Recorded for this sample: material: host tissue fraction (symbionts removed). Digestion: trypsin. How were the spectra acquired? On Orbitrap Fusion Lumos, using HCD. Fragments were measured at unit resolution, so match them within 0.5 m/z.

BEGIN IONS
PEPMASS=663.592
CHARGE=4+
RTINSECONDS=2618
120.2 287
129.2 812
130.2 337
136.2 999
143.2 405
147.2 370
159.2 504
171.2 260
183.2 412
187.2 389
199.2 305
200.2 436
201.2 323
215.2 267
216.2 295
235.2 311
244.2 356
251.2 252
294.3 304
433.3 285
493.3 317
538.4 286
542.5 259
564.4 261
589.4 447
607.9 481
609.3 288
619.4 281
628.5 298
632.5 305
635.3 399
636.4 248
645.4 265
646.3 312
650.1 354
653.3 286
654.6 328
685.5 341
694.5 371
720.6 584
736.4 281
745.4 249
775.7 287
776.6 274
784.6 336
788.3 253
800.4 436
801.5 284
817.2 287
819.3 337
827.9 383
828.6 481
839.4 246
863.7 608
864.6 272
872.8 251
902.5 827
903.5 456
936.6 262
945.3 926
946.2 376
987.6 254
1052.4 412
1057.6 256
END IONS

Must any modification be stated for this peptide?
No modifications to list.

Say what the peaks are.
| m/z | ion |
|---|---|
| 147.2 | y1 |
| 294.3 | y2 |
| 902.5 | y8 |
| 720.6 | y14++ |
| 784.6 | y15++ |
| 827.9 | y16++ |
| 863.7 | y17++ |
| 945.3 | y18++ |
| 1052.4 | y20++ |
| 200.2 | b2 |
| 635.3 | b12++ |
| 129.2 | y1-H2O |
| 775.7 | y15-H2O++ |
| 433.3 | b4-NH3 |
| 745.4 | b7-H2O |
| 120.2 | imm(F) |
| 136.2 | imm(Y) |
| 903.5 | y8 13C |

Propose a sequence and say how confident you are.
AQSYVTIYASQGGGTHKPPSDIVFK
How sure: high, 99%

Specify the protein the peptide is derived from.
Lamin (A0A913XHC1), residues 491 to 515.

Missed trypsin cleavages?
No site was missed.

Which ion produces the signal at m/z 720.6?
m/z 720.6, ion y14++, the last 14 residues (GGGTHKPPSDIVFK), charge 2+.

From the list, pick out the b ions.
b2 and b12.